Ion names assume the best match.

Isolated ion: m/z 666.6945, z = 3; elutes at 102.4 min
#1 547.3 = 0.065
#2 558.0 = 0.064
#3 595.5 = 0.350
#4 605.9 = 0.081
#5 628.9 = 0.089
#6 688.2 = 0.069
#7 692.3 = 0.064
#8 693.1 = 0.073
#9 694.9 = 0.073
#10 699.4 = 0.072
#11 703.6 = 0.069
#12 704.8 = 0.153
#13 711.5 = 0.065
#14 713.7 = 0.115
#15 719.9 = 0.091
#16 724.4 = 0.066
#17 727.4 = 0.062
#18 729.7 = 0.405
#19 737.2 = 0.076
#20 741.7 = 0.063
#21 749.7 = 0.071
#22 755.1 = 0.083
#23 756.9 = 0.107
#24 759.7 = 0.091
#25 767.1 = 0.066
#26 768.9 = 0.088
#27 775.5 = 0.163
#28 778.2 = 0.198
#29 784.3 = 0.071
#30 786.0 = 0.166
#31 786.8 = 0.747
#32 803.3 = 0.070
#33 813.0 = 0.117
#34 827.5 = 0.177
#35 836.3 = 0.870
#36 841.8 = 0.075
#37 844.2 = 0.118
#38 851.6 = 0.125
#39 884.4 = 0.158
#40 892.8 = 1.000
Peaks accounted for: y12^2 = 729.7 | y13^2 = 786.8 | y14^2 = 836.3 | y15^2 = 892.8 | y15^3 = 595.5 | b13-H2O^2 = 775.5
Proposed sequence: DVLVNFFAKEFEKKNGI
Probability: 99%
Lower-ranked matches: n/a
Calculated mass: 1997.0622 Da | Intensity explained: 53% | Cleavages seen: 4 of 16 | Order not fixed by the main ion series: D1-V2, F6-I17

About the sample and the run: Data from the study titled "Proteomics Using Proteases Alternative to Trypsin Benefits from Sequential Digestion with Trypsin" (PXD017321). The material is from Schizosaccharomyces pombe OY26. Recorded for this sample: strain: oy26; material: whole cell lysate; extract: in-gel digest with AspN. The enzyme used for digestion was Asp-N. The instrument was LTQ Orbitrap Elite, and the fragmentation method was CID. The fragment scans are low resolution (about ±0.5 m/z).